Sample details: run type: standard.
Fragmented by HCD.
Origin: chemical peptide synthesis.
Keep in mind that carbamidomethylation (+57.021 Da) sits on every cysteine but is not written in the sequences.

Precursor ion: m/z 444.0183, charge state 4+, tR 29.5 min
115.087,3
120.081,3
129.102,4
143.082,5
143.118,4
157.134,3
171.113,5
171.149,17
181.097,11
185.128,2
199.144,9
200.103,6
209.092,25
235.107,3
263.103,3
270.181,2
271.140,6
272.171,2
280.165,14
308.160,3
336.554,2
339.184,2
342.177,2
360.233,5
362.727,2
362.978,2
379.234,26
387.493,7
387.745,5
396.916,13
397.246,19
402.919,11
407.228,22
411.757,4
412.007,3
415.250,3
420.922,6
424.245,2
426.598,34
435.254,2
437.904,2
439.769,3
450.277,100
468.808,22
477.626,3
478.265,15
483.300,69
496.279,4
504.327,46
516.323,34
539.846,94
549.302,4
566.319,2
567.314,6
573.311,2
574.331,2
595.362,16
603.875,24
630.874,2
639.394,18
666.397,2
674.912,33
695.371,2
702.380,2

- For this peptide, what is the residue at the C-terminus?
  Arginine (R).

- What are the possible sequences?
  EPVVAAQAAGRPLKLPR (99%)

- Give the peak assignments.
  115.087 int AA-CO, 143.082 int AA, 143.118 int VA-CO, 171.113 int VA, 171.149 int VV-CO, 199.144 int VV, 200.103 int AQ, 209.092 b2-H2O, 270.181 int VVA, 271.140 int AAQ, 272.171 y2, 308.160 b3-H2O, 336.554 y9+++, 342.177 int AAQA, 360.233 y10+++, 362.727 y14++++, 362.978 y14++++ M+1, 387.493 y15++++, 387.745 y15++++ M+1, 402.919 y11+++, 407.228 b4-H2O, 411.757 y16++++, 412.007 y16++++ M+1, 426.598 y12+++, 450.277 y13+++, 468.808 y8++, 478.265 b5-H2O, 483.300 y14+++, 496.279 b5, 504.327 y9++, 516.323 y15+++, 539.846 y10++, 549.302 b6-H2O, 567.314 b6, 595.362 y11-NH3++, 603.875 y11++, 630.874 y12-NH3++, 639.394 y12++, 666.397 y13-NH3++, 674.912 y13++, 695.371 b7